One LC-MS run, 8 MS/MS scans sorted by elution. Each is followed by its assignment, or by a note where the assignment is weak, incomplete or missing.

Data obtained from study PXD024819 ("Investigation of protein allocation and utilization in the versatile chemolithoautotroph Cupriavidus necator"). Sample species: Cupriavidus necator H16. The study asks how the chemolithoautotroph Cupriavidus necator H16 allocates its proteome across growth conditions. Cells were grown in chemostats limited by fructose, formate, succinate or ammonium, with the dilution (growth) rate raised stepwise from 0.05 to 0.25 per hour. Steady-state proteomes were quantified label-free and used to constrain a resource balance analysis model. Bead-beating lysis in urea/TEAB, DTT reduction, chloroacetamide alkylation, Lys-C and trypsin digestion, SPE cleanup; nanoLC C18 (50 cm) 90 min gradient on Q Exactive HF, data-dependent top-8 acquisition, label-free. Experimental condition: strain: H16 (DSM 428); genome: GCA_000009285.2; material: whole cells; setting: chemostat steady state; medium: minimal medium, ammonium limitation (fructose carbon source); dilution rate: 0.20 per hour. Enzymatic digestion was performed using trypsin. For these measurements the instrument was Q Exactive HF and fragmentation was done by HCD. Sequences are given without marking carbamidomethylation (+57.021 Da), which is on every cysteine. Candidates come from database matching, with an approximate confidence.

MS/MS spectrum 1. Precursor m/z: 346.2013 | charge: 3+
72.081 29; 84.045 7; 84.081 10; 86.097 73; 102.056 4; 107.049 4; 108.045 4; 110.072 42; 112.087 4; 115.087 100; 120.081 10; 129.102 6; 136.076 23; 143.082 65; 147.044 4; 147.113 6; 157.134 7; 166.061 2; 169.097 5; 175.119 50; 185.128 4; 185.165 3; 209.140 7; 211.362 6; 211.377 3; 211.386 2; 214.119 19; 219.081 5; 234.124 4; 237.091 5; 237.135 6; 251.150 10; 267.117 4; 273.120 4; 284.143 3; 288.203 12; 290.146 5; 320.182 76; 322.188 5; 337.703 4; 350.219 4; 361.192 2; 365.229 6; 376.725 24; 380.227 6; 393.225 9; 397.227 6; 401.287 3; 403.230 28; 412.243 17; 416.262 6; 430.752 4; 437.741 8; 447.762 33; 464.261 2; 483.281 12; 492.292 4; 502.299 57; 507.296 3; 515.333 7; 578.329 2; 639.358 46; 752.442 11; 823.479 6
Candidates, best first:
1) AAAALHVLDR	99%
Modified residues: none; Precursor error: -0.4 ppm; Backbone bonds with an ion: 9 of 9; Protein's organism: Cupriavidus necator; Neutral mass: 1035.582 Da; Termini: one end was not made by the enzyme; Residues the ladder does not order: none
Peak annotations:
| m/z | ion |
|---|---|
| 72.081 | immonium V |
| 86.097 | immonium L/I |
| 110.072 | immonium H |
| 112.087 | immonium R-NH3 |
| 115.087 | a2 |
| 143.082 | b2 |
| 157.134 | int AL-CO |
| 175.119 | y1 |
| 185.128 | int AL |
| 209.140 | int HV-CO |
| 214.119 | b3 |
| 237.135 | int HV |
| 251.150 | int LH |
| 273.120 | y2-NH3 |
| 290.146 | y2 |
| 320.182 | y5(2+) |
| 322.188 | int ALH |
| 350.219 | int LHV |
| 376.725 | y6(2+) |
| 380.227 | b5-H2O |
| 393.225 | int AALH |
| 403.230 | y3 |
| 412.243 | y7(2+) |
| 447.762 | y8(2+) |
| 483.281 | y9(2+) |
| 502.299 | y4 |
| 639.358 | y5 |
| 752.442 | y6 |
| 823.479 | y7 |

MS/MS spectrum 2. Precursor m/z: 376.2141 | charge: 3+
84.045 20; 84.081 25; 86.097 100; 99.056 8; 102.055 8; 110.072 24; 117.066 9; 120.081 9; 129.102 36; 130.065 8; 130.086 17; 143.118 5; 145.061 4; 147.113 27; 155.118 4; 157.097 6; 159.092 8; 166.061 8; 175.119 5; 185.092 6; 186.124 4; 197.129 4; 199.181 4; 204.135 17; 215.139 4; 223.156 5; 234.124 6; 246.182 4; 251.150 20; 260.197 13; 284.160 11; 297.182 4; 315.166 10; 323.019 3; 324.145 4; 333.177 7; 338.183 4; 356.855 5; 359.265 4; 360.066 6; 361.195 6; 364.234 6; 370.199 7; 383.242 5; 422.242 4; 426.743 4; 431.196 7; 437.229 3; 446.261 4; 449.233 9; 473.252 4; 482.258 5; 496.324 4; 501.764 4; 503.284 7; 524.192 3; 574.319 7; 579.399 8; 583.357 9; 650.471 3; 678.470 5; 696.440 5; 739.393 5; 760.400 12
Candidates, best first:
1) [+26.0157]-TGVM[+15.9949]LSLHVK	80%
Neutral mass: 1125.620 Da
Peak annotations:
| m/z | ion |
|---|---|
| 84.081 | immonium K-NH3 |
| 86.097 | immonium L/I |
| 110.072 | immonium H |
| 129.102 | y1-H2O |
| 130.086 | y1-NH3 |
| 147.113 | y1 |
| 157.097 | a2 |
| 185.092 | b2 |
| 246.182 | y2 |
| 284.160 | b3 |
| 338.183 | int SLH |
| 383.242 | y3 |
| 422.242 | y7(2+) |
| 431.196 | b4 |
| 496.324 | y4 |
| 583.357 | y5 |
| 696.440 | y6 |

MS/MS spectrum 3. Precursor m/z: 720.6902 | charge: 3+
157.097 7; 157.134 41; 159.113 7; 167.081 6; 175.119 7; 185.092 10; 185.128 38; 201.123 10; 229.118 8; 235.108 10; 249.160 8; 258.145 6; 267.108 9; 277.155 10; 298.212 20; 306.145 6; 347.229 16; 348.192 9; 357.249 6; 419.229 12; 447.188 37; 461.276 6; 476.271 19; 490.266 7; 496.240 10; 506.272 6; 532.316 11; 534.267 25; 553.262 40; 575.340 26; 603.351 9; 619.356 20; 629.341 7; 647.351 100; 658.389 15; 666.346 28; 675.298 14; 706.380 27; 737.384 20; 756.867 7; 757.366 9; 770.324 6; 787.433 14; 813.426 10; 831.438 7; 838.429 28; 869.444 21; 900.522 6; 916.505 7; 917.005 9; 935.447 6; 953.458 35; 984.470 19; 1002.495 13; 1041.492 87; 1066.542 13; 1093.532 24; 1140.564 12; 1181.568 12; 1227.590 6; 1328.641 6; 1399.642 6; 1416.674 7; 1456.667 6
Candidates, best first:
1) AIIYAATGN[+0.9840]GSVGDYMVESLK	95%
Modified residues: deamidation on N9; Precursor error: +1.4 ppm; Backbone bonds with an ion: 16 of 20; Protein's organism: Cupriavidus necator; Neutral mass: 2159.049 Da; Residues the ladder does not order: A1-I2, N9-G10, S19-K21
Peak annotations:
| m/z | ion |
|---|---|
| 157.134 | a2 |
| 185.128 | b2 |
| 298.212 | b3 |
| 306.145 | int YAA |
| 347.229 | y3 |
| 348.192 | int IYA |
| 419.229 | int IYAA |
| 447.188 | int MVES |
| 461.276 | b4 |
| 476.271 | y4 |
| 532.316 | b5 |
| 575.340 | y5 |
| 603.351 | b6 |
| 706.380 | y6 |
| 869.444 | y7 |
| 984.470 | y8 |
| 1002.495 | b11-H2O |
| 1041.492 | y9 |
| 1140.564 | y10 |
| 1227.590 | y11 |
| 1399.642 | y13 |
| 1456.667 | y14 |
Likely also present: HEGPLLPSFDLDTALGGYEK/3 at m/z 720.36, with b2 267.108, y4 496.240, b5 534.267, y5 553.262, b6 647.351, y6 666.346, y7 737.384, b8 831.438, y8 838.429, y9 953.458, y10 1066.542, b10 1093.532, y11 1181.568, y12 1328.641

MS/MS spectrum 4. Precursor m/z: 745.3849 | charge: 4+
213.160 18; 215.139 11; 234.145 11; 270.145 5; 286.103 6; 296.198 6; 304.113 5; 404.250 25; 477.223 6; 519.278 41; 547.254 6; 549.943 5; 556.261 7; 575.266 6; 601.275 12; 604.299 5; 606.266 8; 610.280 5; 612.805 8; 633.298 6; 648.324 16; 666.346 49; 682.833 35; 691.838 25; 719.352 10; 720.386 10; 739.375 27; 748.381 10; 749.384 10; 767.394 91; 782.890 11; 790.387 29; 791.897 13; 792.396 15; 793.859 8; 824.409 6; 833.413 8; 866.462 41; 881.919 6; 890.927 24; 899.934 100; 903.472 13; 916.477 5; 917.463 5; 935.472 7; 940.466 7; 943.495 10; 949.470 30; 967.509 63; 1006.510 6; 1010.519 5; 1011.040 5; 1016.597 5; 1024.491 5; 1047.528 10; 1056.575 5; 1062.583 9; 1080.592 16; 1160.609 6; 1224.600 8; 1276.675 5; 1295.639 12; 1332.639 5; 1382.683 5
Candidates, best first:
1) VLYDGHTHTSIASLSTDVLTVTFN[+0.9840]GLSK via the M+1 peak	90%
Modified residues: deamidation on N24; Backbone bonds with an ion: 17 of 27; Protein's organism: Cupriavidus necator; Neutral mass: 2977.510 Da (M+1 peak); Residues the ladder does not order: V1-L2, Y3-T9, T16-D17, G25-L26, S27-K28
Peak annotations:
| m/z | ion |
|---|---|
| 213.160 | b2 |
| 215.139 | int LT |
| 234.145 | y2 |
| 286.103 | int STD-H2O |
| 304.113 | int STD |
| 404.250 | y4 |
| 477.223 | int HTHT |
| 519.278 | y5 |
| 547.254 | b10-H2O(2+) |
| 556.261 | b10(2+) |
| 612.805 | b11(2+) |
| 648.324 | b12(2+) |
| 666.346 | y6 |
| 682.833 | b13-H2O(2+) |
| 691.838 | b13(2+) |
| 739.375 | b14-H2O(2+) |
| 748.381 | b14(2+) |
| 749.384 | y7-H2O |
| 767.394 | y7 |
| 782.890 | b15-H2O(2+) |
| 791.897 | b15(2+) |
| 792.396 | b15(2+) 13C |
| 833.413 | b16-H2O(2+) |
| 866.462 | y8 |
| 890.927 | b17-H2O(2+) |
| 899.934 | b17(2+) |
| 940.466 | b18-H2O(2+) |
| 949.470 | b18(2+) |
| 967.509 | y9 |
| 1024.491 | b9 |
| 1047.528 | b20-H2O(2+) |
| 1062.583 | y10-H2O |
| 1080.592 | y10 |
| 1224.600 | b11 |
| 1276.675 | y12-H2O |
| 1295.639 | b12 |

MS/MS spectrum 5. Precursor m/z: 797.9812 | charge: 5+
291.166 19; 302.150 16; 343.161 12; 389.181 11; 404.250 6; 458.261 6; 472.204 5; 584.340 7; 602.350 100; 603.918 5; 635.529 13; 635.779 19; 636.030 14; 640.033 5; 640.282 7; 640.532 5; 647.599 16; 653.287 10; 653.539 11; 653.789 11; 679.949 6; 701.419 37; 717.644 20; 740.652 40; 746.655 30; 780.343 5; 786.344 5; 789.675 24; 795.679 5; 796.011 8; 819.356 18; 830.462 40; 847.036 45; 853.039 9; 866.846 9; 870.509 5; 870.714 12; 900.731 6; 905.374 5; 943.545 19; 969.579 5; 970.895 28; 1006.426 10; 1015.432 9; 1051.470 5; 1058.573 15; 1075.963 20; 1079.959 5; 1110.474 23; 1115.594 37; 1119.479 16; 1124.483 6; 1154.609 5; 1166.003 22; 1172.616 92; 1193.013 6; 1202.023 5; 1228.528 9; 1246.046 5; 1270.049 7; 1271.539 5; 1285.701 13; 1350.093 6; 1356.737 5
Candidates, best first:
1) AHPMFERDGDDLHCQMPISFATAALGGDLEVPTLSGK via the M+2 peak	99%
Modified residues: only the fixed ones; Backbone bonds with an ion: 19 of 36; Protein's organism: Cupriavidus necator; Neutral mass: 3984.870 Da (M+2 peak); Residues the ladder does not order: A1-Q15, P32-T33, S35-K37
Peak annotations:
| m/z | ion |
|---|---|
| 291.166 | y3 |
| 343.161 | int LGGD |
| 404.250 | y4 |
| 584.340 | y6-H2O |
| 602.350 | y6 |
| 603.918 | b15(3+) |
| 647.599 | b16(3+) |
| 679.949 | b17(3+) |
| 701.419 | y7 |
| 717.644 | b18(3+) |
| 746.655 | b19(3+) |
| 795.679 | b20(3+) |
| 796.011 | b20(3+) 13C |
| 819.356 | b21(3+) |
| 830.462 | y8 |
| 853.039 | b22(3+) |
| 905.374 | b15(2+) |
| 943.545 | y9 |
| 970.895 | b16(2+) |
| 1058.573 | y10 |
| 1075.963 | b18(2+) |
| 1110.474 | b19-H2O(2+) |
| 1115.594 | y11 |
| 1119.479 | b19(2+) |
| 1154.609 | y12-H2O |
| 1172.616 | y12 |
| 1193.013 | b20(2+) |
| 1228.528 | b21(2+) |
| 1270.049 | b22-H2O(2+) |
| 1285.701 | y13 |
| 1350.093 | b24(2+) |
| 1356.737 | y14 |

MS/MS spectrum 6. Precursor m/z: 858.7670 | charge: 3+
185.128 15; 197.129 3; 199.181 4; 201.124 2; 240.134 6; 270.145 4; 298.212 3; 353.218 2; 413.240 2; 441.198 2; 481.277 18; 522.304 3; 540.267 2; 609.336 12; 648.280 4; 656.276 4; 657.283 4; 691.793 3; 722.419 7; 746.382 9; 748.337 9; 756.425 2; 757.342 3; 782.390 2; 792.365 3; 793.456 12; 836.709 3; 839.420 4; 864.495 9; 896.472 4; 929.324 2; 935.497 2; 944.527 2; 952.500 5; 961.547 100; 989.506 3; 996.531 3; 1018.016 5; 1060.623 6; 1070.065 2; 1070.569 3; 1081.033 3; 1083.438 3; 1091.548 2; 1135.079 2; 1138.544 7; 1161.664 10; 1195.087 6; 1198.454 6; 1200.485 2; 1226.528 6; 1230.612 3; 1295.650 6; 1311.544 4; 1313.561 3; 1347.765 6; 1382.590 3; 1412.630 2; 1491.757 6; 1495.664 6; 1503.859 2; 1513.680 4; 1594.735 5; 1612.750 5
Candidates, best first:
1) IAIDCMGGDHGVSVTVPAAISFLSR via the M+1 peak	99%
Modified residues: only the fixed ones; Backbone bonds with an ion: 16 of 24; Protein's organism: Cupriavidus necator; Neutral mass: 2573.279 Da (M+1 peak); Residues the ladder does not order: C5-M6, G7-H10, G11-V12, F22-R25
Peak annotations:
| m/z | ion |
|---|---|
| 185.128 | b2 |
| 197.129 | int VP |
| 201.124 | int VT |
| 240.134 | int PAA |
| 298.212 | b3 |
| 353.218 | int PAAI |
| 413.240 | b4 |
| 481.277 | y9(2+) |
| 522.304 | y4 |
| 609.336 | y5 |
| 648.280 | b13-H2O(2+) |
| 657.283 | b13(2+) |
| 722.419 | y6 |
| 748.337 | b15-H2O(2+) |
| 757.342 | b15(2+) |
| 793.456 | y7 |
| 864.495 | y8 |
| 935.497 | y19(2+) |
| 944.527 | y9-NH3 |
| 961.547 | y9 |
| 1060.623 | y10 |
| 1081.033 | y21(2+) |
| 1138.544 | y22(2+) |
| 1161.664 | y11 |
| 1195.087 | y23(2+) |
| 1226.528 | b12 |
| 1230.612 | y24(2+) |
| 1313.561 | b13 |
| 1347.765 | y13 |
| 1412.630 | b14 |
| 1495.664 | b15-H2O |
| 1503.859 | y15 |
| 1513.680 | b15 |
| 1594.735 | b16-H2O |
| 1612.750 | b16 |

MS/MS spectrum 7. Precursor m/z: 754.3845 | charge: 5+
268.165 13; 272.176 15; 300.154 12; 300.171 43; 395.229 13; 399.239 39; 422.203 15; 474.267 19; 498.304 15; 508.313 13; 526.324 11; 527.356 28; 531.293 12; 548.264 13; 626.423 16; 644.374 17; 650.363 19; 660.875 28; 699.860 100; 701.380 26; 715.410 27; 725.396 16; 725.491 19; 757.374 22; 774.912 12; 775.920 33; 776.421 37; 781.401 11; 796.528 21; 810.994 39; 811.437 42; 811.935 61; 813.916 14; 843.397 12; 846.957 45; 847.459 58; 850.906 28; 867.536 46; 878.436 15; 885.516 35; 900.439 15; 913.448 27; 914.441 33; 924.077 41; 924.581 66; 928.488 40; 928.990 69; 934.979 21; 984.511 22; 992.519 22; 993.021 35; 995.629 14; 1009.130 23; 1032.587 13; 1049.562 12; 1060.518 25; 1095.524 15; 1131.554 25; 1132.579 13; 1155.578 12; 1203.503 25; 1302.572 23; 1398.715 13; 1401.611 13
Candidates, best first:
1) IWVVPSWHDAPEPDAVVLELDPGLAFGTGSHPTTR via the M+1 peak	90%
Modified residues: none; Backbone bonds with an ion: 14 of 34; Protein's organism: Cupriavidus necator; Neutral mass: 3766.886 Da (M+1 peak); Residues the ladder does not order: I1-W2, P5-A15, P22-L24, G27-H31, P32-R35
Peak annotations:
| m/z | ion |
|---|---|
| 268.165 | int PGL |
| 272.176 | a2 |
| 300.154 | int PTT |
| 300.171 | b2 |
| 399.239 | b3 |
| 474.267 | y4 |
| 498.304 | b4 |
| 699.860 | y14(2+) |
| 757.374 | y15(2+) |
| 813.916 | y16(2+) |
| 850.906 | b15(2+) |
| 878.436 | y17(2+) |
| 900.439 | b16(2+) |
| 913.448 | y9 |
| 934.979 | y18(2+) |
| 984.511 | y19(2+) |
| 1060.518 | y10 |
| 1131.554 | y11 |
| 1398.715 | y14 |

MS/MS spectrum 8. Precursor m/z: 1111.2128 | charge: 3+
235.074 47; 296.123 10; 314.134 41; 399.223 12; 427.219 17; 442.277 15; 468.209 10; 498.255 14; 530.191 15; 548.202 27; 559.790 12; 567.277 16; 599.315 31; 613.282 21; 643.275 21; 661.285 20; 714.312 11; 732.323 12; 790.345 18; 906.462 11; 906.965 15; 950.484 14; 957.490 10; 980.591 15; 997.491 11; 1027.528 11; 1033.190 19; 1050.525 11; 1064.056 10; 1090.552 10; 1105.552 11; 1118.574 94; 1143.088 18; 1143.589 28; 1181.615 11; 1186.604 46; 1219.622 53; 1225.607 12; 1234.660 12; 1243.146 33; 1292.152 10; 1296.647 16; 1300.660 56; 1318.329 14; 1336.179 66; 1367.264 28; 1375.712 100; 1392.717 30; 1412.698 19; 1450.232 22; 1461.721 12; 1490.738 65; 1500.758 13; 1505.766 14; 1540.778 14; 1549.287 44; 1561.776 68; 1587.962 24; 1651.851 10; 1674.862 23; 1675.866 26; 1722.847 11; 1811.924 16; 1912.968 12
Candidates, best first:
1) M[+15.9949]SPTDLADLSSATLTHLAN[+0.9840]GVTPAGNWTGLFR	99%
Modified residues: oxidation on M1 and deamidation on N19; Precursor error: -0.7 ppm; Backbone bonds with an ion: 19 of 31; Protein's organism: Cupriavidus necator; Neutral mass: 3330.617 Da; Residues the ladder does not order: M1-S2, S11-A12, T13-L14, G20-V21, P23-A24, G25-R32
Peak annotations:
| m/z | ion |
|---|---|
| 235.074 | b2 |
| 296.123 | int PTD-H2O |
| 314.134 | int PTD |
| 427.219 | int PTDL |
| 498.255 | int PTDLA |
| 530.191 | b5-H2O |
| 548.202 | b5 |
| 559.790 | y10(2+) |
| 613.282 | int PTDLAD |
| 643.275 | b6-H2O |
| 661.285 | b6 |
| 714.312 | b7-H2O |
| 732.323 | b7 |
| 906.462 | y17(2+) |
| 906.965 | y17(2+) 13C |
| 950.484 | y8 |
| 1033.190 | y30(3+) |
| 1064.056 | y20(2+) |
| 1118.574 | y10 |
| 1143.088 | y22(2+) |
| 1143.589 | y22(2+) 13C |
| 1186.604 | y23(2+) |
| 1219.622 | y11 |
| 1243.146 | y24(2+) |
| 1292.152 | y25-NH3(2+) |
| 1300.660 | y25(2+) |
| 1336.179 | y26(2+) |
| 1375.712 | y13 |
| 1392.717 | y27(2+) |
| 1450.232 | y28(2+) |
| 1490.738 | y14 |
| 1500.758 | y29(2+) |
| 1540.778 | y30-NH3(2+) |
| 1549.287 | y30(2+) |
| 1561.776 | y15 |
| 1674.862 | y16 |
| 1675.866 | y16 13C |
| 1811.924 | y17 |
| 1912.968 | y18 |